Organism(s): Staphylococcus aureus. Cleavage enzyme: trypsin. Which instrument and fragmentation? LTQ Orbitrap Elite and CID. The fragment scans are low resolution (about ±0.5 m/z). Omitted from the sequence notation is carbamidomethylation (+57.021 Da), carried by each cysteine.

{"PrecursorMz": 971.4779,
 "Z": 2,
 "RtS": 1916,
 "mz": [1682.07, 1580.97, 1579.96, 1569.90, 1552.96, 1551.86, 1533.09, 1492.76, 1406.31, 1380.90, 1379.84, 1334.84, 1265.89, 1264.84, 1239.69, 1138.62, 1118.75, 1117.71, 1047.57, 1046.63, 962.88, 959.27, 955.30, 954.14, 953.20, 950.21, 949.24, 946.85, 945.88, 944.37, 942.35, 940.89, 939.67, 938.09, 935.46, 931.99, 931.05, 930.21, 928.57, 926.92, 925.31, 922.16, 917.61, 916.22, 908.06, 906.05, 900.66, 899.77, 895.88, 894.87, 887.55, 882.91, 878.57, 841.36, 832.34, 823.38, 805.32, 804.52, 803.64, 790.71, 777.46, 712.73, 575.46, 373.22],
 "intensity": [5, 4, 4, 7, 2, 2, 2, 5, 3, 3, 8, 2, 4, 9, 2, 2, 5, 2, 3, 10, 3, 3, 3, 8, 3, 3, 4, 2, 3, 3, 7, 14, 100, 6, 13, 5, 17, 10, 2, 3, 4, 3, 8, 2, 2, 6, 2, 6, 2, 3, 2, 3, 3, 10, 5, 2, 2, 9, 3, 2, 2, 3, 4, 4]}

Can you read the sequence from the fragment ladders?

The precursor at m/z 971.4779, charge 2+, has a neutral mass of 1940.941 Da.

Series: y; read from: C-terminus; start: water plus a proton (19.018):
y? 373.22: +354.20 = a gap, left open
y? 575.46: +202.24 = tentatively A + M, or D + S, or T + T, order unknown
y? 804.52: +229.06 = tentatively D + N, or K/Q + T, order unknown
y? 917.61: +113.09 = L/I
y? 1046.63: +129.02 = E
y? 1117.71: +71.08 = A
y? 1264.84: +147.13 = F
y? 1379.84: +115.00 = D
y? 1492.76: +112.92 = L/I
y? 1579.96: +87.20 = S
Last y -> MH+ (whole peptide): 361.99 = a gap, left open

For the b series, read from the N-terminus and start from a proton (1.007):
b? 1138.62: +1137.61 = a gap, left open
b? 1239.69: +101.07 = T
b? 1569.90: +330.21 = a gap, left open
The gap from the last b ion to the whole peptide (MH+, less water) is 354.04, which corresponds to a gap, left open

From b 1239.69, y 575.46 and the neutral mass: 127.81 = K/Q

Sequence with mass gaps: {361.99}SLDFAELT(K/Q){202.24}{354.20}. Read L as L or I.

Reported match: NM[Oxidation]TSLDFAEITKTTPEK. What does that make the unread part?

361.99 Da is NM[Oxidation]T, whose residues add up to 362.126.
202.24 Da is TT, whose residues add up to 202.095.
354.20 Da is PEK, whose residues add up to 354.190.
Whole peptide: calculated 1940.940 Da, measured 1940.941.

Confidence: 99%
Marked peaks:
y3 373.22
y5 575.46
y14^2 790.71
y7 804.52
y15^2 841.36
b8-H2O 878.57
y8 917.61
y9 1046.63
y9 13C 1047.57
y10 1117.71
b10 1138.62
b11 1239.69
y11 1264.84
y11 13C 1265.89
y12 1379.84
y12 13C 1380.90
y13 1492.76
b14-H2O 1551.86
b14 1569.90
y14 1579.96
y14 13C 1580.97